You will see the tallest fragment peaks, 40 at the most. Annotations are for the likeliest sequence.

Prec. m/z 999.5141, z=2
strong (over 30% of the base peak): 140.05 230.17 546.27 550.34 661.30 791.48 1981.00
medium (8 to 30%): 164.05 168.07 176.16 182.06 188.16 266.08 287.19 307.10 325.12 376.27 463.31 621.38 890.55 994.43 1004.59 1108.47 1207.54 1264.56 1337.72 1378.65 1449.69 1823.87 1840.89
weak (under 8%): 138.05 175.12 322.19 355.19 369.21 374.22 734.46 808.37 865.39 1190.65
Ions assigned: 230.17 [intact tag] | 661.30 [b5] | 546.27 [b4] | 550.34 [y3] | 791.48 [y6] | 376.27 [y1] | 621.38 [y4] | 463.31 [y2] | 1108.47 [b9] | 994.43 [b8] | 1337.72 [y11] | 1264.56 [b11] | 1207.54 [b10] | 1004.59 [y8] | 287.19 [b1] | 890.55 [y7] | 808.37 [b6] | 734.46 [y5] | 374.22 [b2] | 865.39 [b7] | 1190.65 [y10]
Assignment: (tmt)-GSGDDFGENVGLASSK(tmt) - 0.99
Mods: a TMT 6/10/11-plex tag on the N-terminus and a TMT 6/10/11-plex tag on K16
Elemental formula: C79[13C]8H138N20[15N]2O31
Theoretical neutral mass: 1997.0107 Da
Mass error: +1.5 ppm
Cleavages seen: 14 of 15
From protein: Fibronectin type-III domain-containing protein (NEMVEDRAFT_v1g242265, A7S1W3)
Precursor neutral mass: 1997.014 Da
Order not fixed by the main ion series: G3-D4

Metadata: The sample under study is from Nematostella vectensis. Mesoglea decellularized with N-lauryl-sarcosinate and water washes; proteins solubilized in 1 M DTT at 90 °C, TCA precipitated, SP3 trypsin digestion, TMT10plex labelling pooled as TMT9plex, offline high pH RP fractionation, LC-MS/MS on Q Exactive. Sample details: material: decellularized mesoglea (extracellular matrix). Digestion of the proteins employed trypsin. The mass spectrometer used for acquisition was Q Exactive.